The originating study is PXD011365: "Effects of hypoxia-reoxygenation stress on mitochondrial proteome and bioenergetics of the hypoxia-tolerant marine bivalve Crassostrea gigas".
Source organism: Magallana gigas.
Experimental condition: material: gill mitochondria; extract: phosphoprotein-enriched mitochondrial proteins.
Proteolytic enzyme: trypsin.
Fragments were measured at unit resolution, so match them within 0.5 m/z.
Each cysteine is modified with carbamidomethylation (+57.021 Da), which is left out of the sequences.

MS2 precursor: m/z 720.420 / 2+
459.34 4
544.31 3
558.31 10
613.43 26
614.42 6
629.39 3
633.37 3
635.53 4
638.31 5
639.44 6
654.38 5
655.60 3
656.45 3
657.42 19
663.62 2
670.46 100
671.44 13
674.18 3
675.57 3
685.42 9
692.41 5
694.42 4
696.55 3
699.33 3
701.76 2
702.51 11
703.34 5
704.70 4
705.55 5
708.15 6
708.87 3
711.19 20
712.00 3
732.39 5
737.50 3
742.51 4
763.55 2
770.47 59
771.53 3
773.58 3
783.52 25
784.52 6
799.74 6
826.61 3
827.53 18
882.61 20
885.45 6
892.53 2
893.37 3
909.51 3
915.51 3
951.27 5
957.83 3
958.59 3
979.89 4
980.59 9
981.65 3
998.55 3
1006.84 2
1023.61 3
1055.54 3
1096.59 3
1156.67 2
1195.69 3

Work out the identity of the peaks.
613.43 [y5]; 670.46 [y6]; 783.52 [y7]; 882.61 [y8]; 1096.59 [y10]; 1195.69 [y11]; 459.34 [b4]; 558.31 [b5]; 657.42 [b6]; 770.47 [b7]; 827.53 [b8]; 1023.61 [b10]; 639.44 [b6-18]; 629.39 [a6]; 742.51 [a7]; 711.19 [precursor-18^2+]; 614.42 [y5 iso1]; 671.44 [y6 iso1]; 771.53 [b7 iso1]; 784.52 [y7 iso1]

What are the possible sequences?
- MIVDVVLGPVLER | firm

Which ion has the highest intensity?
m/z 670.46 is labelled y6, which refers to the last 6 residues (GPVLER), charge 1+.

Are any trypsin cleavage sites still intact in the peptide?
Count: 0.

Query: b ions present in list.
b4, b5, b6, b7, b8 and b10.

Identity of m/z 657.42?
Ion: b6. m/z: 657.42. Corresponds to the first 6 residues (MIVDVV), charge 1+.